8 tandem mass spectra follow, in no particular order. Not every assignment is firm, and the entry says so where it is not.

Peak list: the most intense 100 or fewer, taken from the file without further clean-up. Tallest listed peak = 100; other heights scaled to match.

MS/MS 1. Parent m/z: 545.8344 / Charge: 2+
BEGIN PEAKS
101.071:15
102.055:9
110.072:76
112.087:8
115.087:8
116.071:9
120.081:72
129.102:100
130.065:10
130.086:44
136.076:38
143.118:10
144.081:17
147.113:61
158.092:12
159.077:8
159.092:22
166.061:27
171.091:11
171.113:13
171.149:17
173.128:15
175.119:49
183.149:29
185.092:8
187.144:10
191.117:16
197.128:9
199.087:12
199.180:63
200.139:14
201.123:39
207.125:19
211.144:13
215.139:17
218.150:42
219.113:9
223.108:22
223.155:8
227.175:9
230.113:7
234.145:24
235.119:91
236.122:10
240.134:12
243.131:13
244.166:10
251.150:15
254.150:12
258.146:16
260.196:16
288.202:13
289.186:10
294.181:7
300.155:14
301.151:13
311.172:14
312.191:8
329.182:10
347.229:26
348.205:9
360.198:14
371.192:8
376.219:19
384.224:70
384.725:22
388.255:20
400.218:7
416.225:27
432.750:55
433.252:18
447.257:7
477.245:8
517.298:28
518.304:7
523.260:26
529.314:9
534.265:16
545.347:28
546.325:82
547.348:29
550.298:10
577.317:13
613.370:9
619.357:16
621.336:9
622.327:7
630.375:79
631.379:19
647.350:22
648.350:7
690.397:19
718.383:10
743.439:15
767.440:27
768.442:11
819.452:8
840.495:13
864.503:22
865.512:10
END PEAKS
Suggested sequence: LLPHIEGLAK (probable)
Molecular formula: C51H87N13O13
Marked peaks: 147.113 = y1; 218.150 = y2; 388.255 = y4; 517.298 = y5; 767.440 = y7; 384.224 = y7^2+; 432.750 = y8^2+; 227.175 = b2; 129.102 = y1-H2O; 130.086 = y1-NH3; 200.139 = y2-H2O; 201.123 = y2-NH3; 199.180 = a2; 300.155 = internal IEG; 348.205 = internal LPH; 371.192 = internal EGLA; 477.245 = internal PHIE; 534.265 = internal PHIEG; 647.350 = internal PHIEGL; 102.055 = Imm-E; 110.072 = Imm-H; 384.725 = y7^2+ iso1; 433.252 = y8^2+ iso1; 518.304 = y5 iso1; 648.350 = internal PHIEGL iso1; 768.442 = y7 iso1

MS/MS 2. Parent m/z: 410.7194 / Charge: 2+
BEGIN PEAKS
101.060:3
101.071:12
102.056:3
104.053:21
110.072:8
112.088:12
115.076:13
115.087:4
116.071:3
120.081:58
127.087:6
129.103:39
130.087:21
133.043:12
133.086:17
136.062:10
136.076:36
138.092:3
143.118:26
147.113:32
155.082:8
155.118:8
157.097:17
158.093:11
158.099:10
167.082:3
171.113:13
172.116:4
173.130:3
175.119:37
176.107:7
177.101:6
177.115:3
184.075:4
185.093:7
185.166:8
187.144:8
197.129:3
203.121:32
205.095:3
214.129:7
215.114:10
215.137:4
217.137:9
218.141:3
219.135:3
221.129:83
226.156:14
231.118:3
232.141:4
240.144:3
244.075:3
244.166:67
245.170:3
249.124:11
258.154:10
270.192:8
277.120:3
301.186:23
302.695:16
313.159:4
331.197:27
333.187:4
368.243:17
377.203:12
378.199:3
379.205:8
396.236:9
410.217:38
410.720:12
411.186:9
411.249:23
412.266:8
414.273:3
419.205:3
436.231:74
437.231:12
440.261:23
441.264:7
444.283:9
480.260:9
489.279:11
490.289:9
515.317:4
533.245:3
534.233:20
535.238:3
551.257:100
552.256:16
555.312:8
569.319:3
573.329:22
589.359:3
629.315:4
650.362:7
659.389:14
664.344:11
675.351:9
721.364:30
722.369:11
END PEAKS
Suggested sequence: not identified

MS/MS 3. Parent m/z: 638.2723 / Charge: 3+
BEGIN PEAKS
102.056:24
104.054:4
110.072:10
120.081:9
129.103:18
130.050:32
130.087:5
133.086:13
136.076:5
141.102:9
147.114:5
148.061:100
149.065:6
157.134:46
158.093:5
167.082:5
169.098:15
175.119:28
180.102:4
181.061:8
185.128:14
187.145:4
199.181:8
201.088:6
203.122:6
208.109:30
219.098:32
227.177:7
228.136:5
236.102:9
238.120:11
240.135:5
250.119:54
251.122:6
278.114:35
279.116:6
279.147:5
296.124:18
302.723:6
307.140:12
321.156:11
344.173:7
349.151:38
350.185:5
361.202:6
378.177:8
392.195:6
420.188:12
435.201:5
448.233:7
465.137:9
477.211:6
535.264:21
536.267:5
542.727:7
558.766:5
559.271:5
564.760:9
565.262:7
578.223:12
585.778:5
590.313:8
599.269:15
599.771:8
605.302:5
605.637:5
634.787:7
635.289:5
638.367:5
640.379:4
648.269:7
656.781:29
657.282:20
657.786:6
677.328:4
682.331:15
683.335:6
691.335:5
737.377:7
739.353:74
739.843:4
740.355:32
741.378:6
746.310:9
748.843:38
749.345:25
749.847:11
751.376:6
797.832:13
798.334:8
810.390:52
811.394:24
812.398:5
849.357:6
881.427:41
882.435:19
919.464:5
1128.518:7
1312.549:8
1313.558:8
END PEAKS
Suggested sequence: unassigned

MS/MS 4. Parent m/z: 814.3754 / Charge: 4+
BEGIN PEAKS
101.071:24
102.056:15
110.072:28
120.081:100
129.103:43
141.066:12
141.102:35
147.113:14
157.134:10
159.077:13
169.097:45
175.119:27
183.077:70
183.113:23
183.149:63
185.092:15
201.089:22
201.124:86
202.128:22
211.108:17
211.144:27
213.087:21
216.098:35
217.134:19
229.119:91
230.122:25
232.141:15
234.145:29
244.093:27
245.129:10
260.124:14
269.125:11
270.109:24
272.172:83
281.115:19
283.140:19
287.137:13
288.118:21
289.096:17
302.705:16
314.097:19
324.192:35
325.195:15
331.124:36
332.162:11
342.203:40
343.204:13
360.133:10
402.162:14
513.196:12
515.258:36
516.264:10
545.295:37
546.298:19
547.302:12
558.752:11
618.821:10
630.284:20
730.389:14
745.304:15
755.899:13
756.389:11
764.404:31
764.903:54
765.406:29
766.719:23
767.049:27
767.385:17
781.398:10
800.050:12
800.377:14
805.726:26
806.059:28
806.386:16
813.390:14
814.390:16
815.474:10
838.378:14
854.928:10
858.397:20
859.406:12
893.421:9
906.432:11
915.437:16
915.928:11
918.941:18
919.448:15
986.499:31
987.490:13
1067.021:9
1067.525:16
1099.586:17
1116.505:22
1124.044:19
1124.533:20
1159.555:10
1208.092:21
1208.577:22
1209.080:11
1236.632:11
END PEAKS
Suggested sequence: no peptide assigned

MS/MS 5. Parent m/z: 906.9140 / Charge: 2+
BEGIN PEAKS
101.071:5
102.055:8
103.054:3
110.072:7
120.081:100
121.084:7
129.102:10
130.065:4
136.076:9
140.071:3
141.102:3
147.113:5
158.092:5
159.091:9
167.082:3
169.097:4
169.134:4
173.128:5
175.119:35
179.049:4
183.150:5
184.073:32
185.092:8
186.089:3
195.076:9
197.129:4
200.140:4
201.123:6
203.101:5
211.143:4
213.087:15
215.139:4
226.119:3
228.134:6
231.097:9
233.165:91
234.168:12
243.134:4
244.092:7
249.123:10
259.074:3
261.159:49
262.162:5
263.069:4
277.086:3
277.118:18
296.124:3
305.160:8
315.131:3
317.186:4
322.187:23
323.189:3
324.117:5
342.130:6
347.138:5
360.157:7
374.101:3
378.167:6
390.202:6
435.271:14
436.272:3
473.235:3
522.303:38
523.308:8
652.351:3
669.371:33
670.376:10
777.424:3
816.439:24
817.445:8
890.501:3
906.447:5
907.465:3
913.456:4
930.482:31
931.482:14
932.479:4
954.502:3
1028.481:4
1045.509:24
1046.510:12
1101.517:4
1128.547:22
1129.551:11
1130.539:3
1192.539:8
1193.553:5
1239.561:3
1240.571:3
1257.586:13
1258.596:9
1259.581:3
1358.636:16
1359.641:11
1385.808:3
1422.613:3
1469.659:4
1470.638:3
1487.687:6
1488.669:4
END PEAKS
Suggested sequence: no peptide assigned

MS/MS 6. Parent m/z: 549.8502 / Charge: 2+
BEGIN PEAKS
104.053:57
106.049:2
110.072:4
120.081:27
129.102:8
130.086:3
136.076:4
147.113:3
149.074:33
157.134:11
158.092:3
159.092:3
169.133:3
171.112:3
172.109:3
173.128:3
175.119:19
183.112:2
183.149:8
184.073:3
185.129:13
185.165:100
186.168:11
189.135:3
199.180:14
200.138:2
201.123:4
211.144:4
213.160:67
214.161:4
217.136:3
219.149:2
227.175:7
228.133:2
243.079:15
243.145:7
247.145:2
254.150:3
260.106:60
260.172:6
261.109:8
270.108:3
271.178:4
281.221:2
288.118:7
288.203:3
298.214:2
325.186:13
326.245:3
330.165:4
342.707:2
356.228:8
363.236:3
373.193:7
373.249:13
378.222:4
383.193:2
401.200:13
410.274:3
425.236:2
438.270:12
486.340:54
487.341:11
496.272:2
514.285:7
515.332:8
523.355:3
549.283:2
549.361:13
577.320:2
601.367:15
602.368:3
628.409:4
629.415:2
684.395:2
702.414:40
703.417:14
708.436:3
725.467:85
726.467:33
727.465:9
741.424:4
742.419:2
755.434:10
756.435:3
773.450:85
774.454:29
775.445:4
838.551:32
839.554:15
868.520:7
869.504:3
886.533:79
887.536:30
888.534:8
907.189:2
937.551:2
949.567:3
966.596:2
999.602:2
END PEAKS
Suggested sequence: no confident match

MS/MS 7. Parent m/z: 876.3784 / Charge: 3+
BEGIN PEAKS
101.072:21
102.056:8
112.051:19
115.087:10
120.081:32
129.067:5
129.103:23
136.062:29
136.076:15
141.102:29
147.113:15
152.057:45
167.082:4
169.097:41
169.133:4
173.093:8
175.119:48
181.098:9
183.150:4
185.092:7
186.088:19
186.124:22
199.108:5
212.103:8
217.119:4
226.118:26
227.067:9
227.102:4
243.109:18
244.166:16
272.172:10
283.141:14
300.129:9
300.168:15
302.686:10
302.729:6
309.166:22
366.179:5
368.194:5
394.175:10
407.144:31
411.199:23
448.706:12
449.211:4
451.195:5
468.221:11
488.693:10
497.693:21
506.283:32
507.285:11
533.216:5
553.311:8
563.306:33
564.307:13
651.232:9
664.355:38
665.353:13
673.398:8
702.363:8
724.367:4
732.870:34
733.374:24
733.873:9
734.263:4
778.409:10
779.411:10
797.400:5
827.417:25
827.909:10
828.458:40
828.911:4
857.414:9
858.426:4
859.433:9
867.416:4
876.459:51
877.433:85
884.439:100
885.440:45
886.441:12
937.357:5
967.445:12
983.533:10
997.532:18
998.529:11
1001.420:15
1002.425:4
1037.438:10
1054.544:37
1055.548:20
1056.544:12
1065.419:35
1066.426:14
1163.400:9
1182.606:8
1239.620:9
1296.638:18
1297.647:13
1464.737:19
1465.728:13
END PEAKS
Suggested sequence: S(ph)RT(ph)PM(ox)TGQGAPAGGQGIGYTGPPHR (probable)
Molecular formula: C103H165N35O40P2S
Marked peaks: 175.119 = y1; 506.283 = y4; 563.306 = y5; 664.355 = y6; 827.417 = y7; 884.439 = y8; 997.532 = y9; 1054.544 = y10; 1182.606 = y11; 1239.620 = y12; 1296.638 = y13; 1464.737 = y15; 732.870 = y15^2+; 1163.400 = b10; 867.416 = y8-NH3; 724.367 = y15-NH3^2+; 407.144 = b3-H3PO4; 651.232 = b5-H3PO4; 937.357 = b8-H3PO4; 497.693 = b9-H3PO4^2+; 1065.419 = b10-H3PO4; 533.216 = b10-H3PO4^2+; 129.067 = internal GA; 141.102 = internal AP-CO; 169.097 = internal AP; 186.088 = internal GQ; 226.118 = internal GAP; 243.109 = internal GQG; 283.141 = internal PAGG; 300.129 = internal GGQG; 411.199 = internal PAGGQ; 468.221 = internal PAGGQG; 101.072 = Imm-Q; 136.076 = Imm-Y; 507.285 = y4 iso1; 564.307 = y5 iso1; 665.353 = y6 iso1; 733.374 = y15^2+ iso1; 733.873 = y15^2+ iso2; 885.440 = y8 iso1; 886.441 = y8 iso2; 998.529 = y9 iso1; 1055.548 = y10 iso1; 1056.544 = y10 iso2; 1066.426 = b10-H3PO4 iso1; 1297.647 = y13 iso1; 1465.728 = y15 iso1

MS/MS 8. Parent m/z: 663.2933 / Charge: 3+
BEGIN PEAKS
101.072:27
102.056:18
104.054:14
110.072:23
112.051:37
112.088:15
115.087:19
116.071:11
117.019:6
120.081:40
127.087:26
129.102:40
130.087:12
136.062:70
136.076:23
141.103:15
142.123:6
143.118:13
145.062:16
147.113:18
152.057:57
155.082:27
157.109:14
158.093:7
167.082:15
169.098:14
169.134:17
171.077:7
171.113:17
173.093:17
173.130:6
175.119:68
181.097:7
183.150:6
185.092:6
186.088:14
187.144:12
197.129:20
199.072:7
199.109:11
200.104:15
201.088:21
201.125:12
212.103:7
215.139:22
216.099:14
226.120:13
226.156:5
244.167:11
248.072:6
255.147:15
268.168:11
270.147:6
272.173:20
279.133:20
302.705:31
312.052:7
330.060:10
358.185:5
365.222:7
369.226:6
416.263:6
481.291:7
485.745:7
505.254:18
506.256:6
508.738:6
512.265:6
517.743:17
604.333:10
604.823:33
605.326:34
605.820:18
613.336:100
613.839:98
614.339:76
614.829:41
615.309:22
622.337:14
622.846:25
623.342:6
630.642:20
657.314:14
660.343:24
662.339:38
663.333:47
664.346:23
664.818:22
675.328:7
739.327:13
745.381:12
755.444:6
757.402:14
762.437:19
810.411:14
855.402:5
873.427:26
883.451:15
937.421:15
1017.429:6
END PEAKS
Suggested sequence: SC(cam)LTSSSITAT(ph)AAAGPC(cam)PR (unlikely); alternatively SC(cam)LTSSSIT(ph)ATAAAGPC(cam)PR (unlikely); alternatively SC(cam)LTS(ph)SSITATAAAGPC(cam)PR (unlikely); alternatively SC(cam)LT(ph)SSSITATAAAGPC(cam)PR (unlikely)
Marked peaks, taking the likeliest candidate: 175.119 = y1; 272.173 = y2; 657.314 = y6; 248.072 = b2; 937.421 = b9; 157.109 = y1-H2O; 158.093 = y1-NH3; 255.147 = y2-NH3; 630.642 = precursor-H3PO4^3+; 112.088 = Imm-R-NH3

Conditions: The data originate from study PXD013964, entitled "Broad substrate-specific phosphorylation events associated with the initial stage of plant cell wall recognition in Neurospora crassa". The sample is from Neurospora crassa. The enzyme used for digestion was trypsin. The peptides were measured on Q Exactive.